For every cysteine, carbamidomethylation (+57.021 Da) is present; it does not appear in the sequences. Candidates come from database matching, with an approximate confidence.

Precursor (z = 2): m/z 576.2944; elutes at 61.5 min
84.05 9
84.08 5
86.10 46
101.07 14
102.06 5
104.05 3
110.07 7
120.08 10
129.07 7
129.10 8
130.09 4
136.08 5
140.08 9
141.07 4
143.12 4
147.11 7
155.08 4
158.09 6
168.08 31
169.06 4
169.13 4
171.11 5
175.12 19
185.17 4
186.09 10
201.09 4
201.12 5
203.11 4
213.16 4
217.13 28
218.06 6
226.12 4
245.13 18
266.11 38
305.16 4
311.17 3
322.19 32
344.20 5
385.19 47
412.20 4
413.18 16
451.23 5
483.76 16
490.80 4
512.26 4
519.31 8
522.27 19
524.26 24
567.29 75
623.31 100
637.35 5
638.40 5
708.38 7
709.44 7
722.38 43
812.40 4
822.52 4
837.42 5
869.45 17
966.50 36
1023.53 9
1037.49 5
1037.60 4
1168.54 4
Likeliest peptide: QGPFVTAEFR (0.99)
PTMs: none
Formula: C53H78N14O15
Monoisotopic mass: 1150.5771 Da
Error: -2.5 ppm
Explained intensity: 68%
Matched peaks: 623.31 y5, 567.29 precursor-H2O++, 722.38 y6, 266.11 b3-NH3, 966.50 y8, 322.19 y2, 168.08 b2-H2O, 217.13 internal PF-CO, 522.27 y4, 175.12 y1, 245.13 internal PF, 869.45 y7, 483.76 y8++, 413.18 b4-NH3, 101.07 a1, 120.08 imm. F, 186.09 b2, 84.05 imm. E-H2O, 1023.53 y9, 158.09 a2, 201.12 internal VT, 344.20 internal PFV, 102.06 imm. E, 451.23 y3, 201.09 internal AE, 812.40 b8-H2O, 169.06 b2-NH3, 305.16 y2-NH3, 155.08 internal GP, 412.20 b4-H2O

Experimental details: Sample organism: Methylocystis hydrogenophila. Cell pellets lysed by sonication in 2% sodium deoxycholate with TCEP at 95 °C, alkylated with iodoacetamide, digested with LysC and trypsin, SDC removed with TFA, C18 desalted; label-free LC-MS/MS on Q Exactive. Proteolysis was carried out with trypsin. Mass spectrometer used: Q Exactive.